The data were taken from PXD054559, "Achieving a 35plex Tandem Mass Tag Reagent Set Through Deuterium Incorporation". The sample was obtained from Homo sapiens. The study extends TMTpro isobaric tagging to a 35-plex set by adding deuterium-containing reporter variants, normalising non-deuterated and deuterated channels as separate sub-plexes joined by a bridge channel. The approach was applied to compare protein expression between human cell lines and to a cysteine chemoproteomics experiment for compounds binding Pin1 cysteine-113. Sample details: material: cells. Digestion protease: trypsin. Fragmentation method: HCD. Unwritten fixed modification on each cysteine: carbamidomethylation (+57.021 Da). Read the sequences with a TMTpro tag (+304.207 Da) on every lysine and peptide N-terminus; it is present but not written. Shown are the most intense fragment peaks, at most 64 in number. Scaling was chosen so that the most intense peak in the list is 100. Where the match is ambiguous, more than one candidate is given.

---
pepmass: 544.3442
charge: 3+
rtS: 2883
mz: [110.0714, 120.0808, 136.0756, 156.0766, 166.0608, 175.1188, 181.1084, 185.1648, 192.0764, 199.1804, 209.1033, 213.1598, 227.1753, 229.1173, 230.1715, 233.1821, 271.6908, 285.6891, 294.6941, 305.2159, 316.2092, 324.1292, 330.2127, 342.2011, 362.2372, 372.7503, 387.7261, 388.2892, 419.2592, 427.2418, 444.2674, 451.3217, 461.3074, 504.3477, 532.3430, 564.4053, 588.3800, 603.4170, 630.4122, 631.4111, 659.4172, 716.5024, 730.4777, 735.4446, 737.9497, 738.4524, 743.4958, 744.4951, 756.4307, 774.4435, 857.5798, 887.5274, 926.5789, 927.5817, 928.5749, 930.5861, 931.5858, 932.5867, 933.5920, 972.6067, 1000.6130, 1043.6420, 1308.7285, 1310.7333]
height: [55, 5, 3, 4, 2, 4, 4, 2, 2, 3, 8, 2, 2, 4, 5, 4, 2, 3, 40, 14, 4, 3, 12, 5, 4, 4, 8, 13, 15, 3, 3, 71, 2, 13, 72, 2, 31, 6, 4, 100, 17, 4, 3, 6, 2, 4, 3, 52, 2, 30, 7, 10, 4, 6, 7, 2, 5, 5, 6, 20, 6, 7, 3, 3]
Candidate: GGIVLIDAHK
Confidence in the match: 0.99
Could also be: none close
Modified residues: only the fixed ones; Formula: C62[13C]14H129N15[15N]4O19; Intensity explained: 84%; Bond coverage: 9 of 9; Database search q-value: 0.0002; Protein match: Probable E3 ubiquitin-protein ligase HERC1 (HERC1, Q15751); Position in protein: 3617-3626; Species: Homo sapiens
Fragment matches:
| m/z | ion |
|---|---|
| 451.3217 | y1 |
| 588.3800 | y2 |
| 294.6941 | y2²⁺ |
| 659.4172 | y3 |
| 330.2127 | y3²⁺ |
| 774.4435 | y4 |
| 387.7261 | y4²⁺ |
| 887.5274 | y5 |
| 444.2674 | y5²⁺ |
| 1000.6130 | y6 |
| 362.2372 | b1 |
| 419.2592 | b2 |
| 532.3430 | b3 |
| 631.4111 | b4 |
| 744.4951 | b5 |
| 857.5798 | b6 |
| 972.6067 | b7 |
| 1043.6420 | b8 |
| 756.4307 | y4-H2O |
| 504.3477 | a3 |
| 603.4170 | a4 |
| 716.5024 | a5 |
| 181.1084 | int AH-CO |
| 185.1648 | int IV-CO |
| 199.1804 | int LI-CO |
| 209.1033 | int AH |
| 213.1598 | int IV |
| 227.1753 | int LI |
| 229.1173 | int ID |
| 324.1292 | int DAH |
| 342.2011 | int LID |
| 110.0714 | imm(H) |
| 305.2159 | intact tag |